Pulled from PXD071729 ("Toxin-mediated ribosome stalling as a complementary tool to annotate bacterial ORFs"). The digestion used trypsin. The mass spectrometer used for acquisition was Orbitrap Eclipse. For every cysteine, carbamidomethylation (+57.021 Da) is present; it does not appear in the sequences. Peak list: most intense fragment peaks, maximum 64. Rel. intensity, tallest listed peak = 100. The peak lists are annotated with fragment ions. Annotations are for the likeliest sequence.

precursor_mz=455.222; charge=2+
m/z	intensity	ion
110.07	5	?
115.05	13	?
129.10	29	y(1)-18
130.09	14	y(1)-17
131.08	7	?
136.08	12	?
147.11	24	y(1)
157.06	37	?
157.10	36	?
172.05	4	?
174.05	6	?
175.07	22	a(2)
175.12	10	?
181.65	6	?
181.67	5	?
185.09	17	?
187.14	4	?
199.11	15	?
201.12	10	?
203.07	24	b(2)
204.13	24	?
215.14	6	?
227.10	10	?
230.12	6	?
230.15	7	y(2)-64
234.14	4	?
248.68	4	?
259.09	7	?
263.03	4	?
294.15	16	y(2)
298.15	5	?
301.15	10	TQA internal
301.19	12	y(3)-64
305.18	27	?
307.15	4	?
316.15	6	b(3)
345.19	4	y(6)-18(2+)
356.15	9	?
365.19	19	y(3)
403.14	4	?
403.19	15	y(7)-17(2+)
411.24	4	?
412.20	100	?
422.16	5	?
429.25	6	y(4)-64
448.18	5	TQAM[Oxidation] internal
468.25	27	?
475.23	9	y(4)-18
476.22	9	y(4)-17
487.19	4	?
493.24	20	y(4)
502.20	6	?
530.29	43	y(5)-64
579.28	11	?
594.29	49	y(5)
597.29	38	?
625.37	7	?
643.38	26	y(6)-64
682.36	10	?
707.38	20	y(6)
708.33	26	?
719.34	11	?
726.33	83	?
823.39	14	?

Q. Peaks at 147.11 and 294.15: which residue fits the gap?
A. A residue mass of 147.04, that of methionine (M) with oxidation, matches the observed gap of 147.04.

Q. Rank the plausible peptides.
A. {"SDLTQAM[Oxidation]K": "confident, 99%"}
Probable co-eluting peptide: SPEEYTGK, 2+, precursor 455.71. Ions: 185.09 = b(2), 204.13 = y(2), 305.18 = y(3), 468.25 = y(4), 597.29 = y(5), 726.33 = y(6), 823.39 = y(7)